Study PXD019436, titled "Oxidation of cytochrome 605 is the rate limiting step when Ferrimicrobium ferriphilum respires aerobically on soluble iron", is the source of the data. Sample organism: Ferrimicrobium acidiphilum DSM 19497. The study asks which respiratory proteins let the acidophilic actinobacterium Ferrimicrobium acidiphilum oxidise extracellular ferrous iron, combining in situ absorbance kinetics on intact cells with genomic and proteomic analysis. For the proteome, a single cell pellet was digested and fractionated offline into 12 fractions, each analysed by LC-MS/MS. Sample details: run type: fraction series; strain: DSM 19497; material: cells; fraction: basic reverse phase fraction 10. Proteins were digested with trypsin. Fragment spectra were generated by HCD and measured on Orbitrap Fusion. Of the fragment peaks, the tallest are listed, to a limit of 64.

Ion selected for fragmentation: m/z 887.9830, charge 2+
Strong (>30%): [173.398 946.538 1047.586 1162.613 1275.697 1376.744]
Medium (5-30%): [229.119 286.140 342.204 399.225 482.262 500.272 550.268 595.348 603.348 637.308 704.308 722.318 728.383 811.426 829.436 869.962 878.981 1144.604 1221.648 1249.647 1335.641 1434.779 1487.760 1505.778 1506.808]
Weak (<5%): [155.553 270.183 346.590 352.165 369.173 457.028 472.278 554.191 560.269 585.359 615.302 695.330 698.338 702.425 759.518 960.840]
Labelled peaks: 603.348 y5; 946.538 y8 +PFV; 1047.586 y9 +T; 1162.613 y10 +D; 1275.697 y11 +L; 1376.744 y12 +T; 1505.778 y13 +E; 270.183 b3 +IGV; 399.225 b4 +E; 500.272 b5 +T; 728.383 b7 +LD; 829.436 b8 +T; 1144.604 y10-H2O; 482.262 b5-H2O; 595.348 b6-H2O; 811.426 b8-H2O; 472.278 a5; 878.981 precursor-H2O^2; 229.119 int(VE); 286.140 int(GVE)
Interpretation: IGVETLDTPFVTEVVR, confident
Elemental formula: C80H131N19O26
Theoretical neutral mass: 1773.9513 Da
Mass error: +0.1 ppm
Intensity explained: 72%
Bond coverage: 7 of 15
Protein: Methyl-accepting chemotaxis protein McpA (mcpA, A0A0D8FWC1)
Residues: 301-316
Measured neutral mass: 1773.951 Da
Order not fixed by the main ion series: I1-V3, P9-V11, T12-R16